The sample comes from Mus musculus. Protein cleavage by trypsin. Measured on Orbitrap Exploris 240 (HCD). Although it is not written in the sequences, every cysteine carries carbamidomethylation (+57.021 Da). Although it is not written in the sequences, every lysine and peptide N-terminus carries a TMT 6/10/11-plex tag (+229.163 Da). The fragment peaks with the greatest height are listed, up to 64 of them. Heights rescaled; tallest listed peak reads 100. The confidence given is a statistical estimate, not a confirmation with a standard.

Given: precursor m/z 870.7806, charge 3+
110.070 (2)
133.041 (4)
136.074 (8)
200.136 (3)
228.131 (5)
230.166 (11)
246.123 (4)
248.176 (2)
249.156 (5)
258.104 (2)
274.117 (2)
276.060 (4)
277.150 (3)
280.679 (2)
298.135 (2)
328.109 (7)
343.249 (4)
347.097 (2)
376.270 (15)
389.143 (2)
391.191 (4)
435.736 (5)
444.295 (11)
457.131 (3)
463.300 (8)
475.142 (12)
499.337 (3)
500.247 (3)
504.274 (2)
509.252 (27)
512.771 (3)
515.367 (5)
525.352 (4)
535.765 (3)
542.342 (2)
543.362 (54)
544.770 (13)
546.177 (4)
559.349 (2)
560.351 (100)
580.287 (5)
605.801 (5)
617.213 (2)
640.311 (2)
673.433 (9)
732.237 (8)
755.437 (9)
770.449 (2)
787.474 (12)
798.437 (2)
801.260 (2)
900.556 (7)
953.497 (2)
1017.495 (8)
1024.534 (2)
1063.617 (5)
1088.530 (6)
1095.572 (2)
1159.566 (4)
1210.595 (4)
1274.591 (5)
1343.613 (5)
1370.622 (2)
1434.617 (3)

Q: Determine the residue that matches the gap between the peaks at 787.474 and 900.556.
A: Here the gap is 113.082, a match for leucine or isoleucine (L/I) with its residue mass of 113.084.

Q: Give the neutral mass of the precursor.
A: Neutral mass: 2609.320 Da; formula: (m/z − 1.00728) × 3.

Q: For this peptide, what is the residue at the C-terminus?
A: K, that is, lysine.

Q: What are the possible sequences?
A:
  LTVPDDM[+15.9949]AAN[+0.9840]CIYLNIPSK, near certain, 98%

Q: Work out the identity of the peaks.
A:
ion	m/z
y1	376.270
y2	463.300
y3	560.351
y3 2+	280.679
y4	673.433
y5	787.474
y6	900.556
y7	1063.617
b1	343.249
b2	444.295
b3	543.362
b5	755.437
b7	1017.495
b8	1088.530
b9	1159.566
b10	1274.591
b11	1434.617
y3-H2O	542.342
y5-NH3	770.449
b3-H2O	525.352
b7-CH4SO	953.497
b8-CH4SO	1024.534
b9-CH4SO	1095.572
b10-CH4SO	1210.595
b11-CH4SO	1370.622
a3	515.367
LN-CO internal	200.136
LN internal	228.131
CI-CO internal	246.123
IY-CO internal	249.156
AAN[+0.9840] internal	258.104
CI internal	274.117
N[+0.9840]C internal	276.060
IY internal	277.150
PDD internal	328.109
AN[+0.9840]C internal	347.097
N[+0.9840]CI internal	389.143
YLN internal	391.191
PDDM[+15.9949] internal	475.142
IYLN internal	504.274
PDDM[+15.9949]A internal	546.177
PDDM[+15.9949]AA internal	617.213
C(cam) immonium	133.041
Y immonium	136.074
tag ion	230.166

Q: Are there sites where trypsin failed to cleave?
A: No missed sites.

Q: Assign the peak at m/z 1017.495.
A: The peak at m/z 1017.495 belongs to b7, i.e. the first 7 residues (LTVPDDM), charge 1+.

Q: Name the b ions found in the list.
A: b1, b2, b3, b5, b7, b8, b9, b10 and b11.

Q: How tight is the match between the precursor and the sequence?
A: We calculate m/z 870.7902, so the error is -11.0 ppm.